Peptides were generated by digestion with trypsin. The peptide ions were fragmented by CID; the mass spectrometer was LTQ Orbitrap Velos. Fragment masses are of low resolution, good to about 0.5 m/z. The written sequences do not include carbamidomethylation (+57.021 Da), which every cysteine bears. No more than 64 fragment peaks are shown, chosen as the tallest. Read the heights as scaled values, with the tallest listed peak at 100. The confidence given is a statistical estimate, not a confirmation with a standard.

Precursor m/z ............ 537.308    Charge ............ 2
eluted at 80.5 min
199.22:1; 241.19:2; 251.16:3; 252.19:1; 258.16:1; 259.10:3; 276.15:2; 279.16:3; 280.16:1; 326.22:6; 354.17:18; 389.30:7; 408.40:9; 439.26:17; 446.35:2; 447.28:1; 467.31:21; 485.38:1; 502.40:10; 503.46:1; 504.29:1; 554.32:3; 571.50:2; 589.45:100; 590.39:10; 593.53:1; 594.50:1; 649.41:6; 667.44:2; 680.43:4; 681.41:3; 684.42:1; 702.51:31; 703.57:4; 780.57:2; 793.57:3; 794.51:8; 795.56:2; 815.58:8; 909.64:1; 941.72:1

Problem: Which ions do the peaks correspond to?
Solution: 259.10: b2, 354.17: b3-H2O, 389.30: y3, 408.40: y7^2+, 467.31: b4-H2O, 502.40: y4, 503.46: y4 13C, 554.32: b5-H2O, 571.50: y5-H2O, 589.45: y5, 590.39: y5 13C, 702.51: y6, 703.57: y6 13C, 780.57: b7-H2O, 815.58: y7

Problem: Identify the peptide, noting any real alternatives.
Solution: EEIISLLEK
Confidence: almost certain
Other contenders: nothing close

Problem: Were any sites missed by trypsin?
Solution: No missed sites.

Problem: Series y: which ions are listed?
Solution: y3, y4, y5, y6 and y7.

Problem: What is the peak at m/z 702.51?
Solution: That's y6 at m/z 702.51, in other words the last 6 residues (ISLLEK), charge 1+.